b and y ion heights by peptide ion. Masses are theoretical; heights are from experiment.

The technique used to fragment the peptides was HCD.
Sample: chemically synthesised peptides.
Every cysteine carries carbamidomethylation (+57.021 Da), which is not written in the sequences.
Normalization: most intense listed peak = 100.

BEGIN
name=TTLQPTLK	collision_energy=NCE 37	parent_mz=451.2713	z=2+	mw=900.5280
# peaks
147.1128 : 23 y1, 203.1026 : 22 b2, 229.6523 : 1 y4 2+,
260.1969 : 27 y2, 316.1867 : 1 b3, 350.2236 : 1 y6 2+,
361.2445 : 15 y3, 444.2453 : 1 b4, 458.2973 : 100 y4,
586.3559 : 5 y5, 699.4399 : 13 y6, 800.4876 : 4 y7
END

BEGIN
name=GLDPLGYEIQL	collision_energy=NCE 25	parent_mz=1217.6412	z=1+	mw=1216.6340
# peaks
260.1605 : 7 y2, 286.1397 : 1 b3, 373.2445 : 3 y3,
383.1925 : 3 b4, 496.2766 : 3 b5, 502.2871 : 2 y4,
553.2980 : 7 b6, 665.3505 : 5 y5, 716.3614 : 46 b7,
722.3719 : 5 y6, 835.4560 : 1 y7, 845.4039 : 74 b8,
932.5088 : 44 y8, 958.4880 : 100 b9, 1047.5356 : 10 y9,
1086.5466 : 41 b10
END

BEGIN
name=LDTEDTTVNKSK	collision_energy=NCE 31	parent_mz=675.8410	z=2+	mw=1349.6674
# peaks
147.1128 : 14 y1, 229.1183 : 43 b2, 234.1448 : 21 y2,
330.1660 : 15 b3, 362.2398 : 13 y3, 476.2827 : 24 y4,
511.2617 : 9 y9 2+, 561.7855 : 100 y10 2+, 574.2355 : 7 b5,
575.3511 : 13 y5, 619.2990 : 44 y11 2+, 777.4465 : 37 y7,
892.4734 : 50 y8, 1021.5161 : 25 y9, 1122.5637 : 29 y10,
1237.5907 : 12 y11
END

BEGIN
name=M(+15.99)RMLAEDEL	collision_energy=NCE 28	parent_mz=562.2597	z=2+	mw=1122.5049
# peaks
132.1019 : 45 y1, 261.1445 : 7 y2, 274.6378 : 2 b4 2+,
310.1564 : 5 b5 2+, 374.6777 : 6 b6 2+, 376.1714 : 7 y3,
432.1911 : 39 b7 2+, 435.1843 : 5 b3, 496.7124 : 20 b8 2+,
505.2140 : 2 y4, 548.2683 : 26 b4, 576.2512 : 3 y5,
619.3054 : 54 b5, 748.3480 : 60 b6, 863.3750 : 92 b7,
992.4176 : 100 b8
END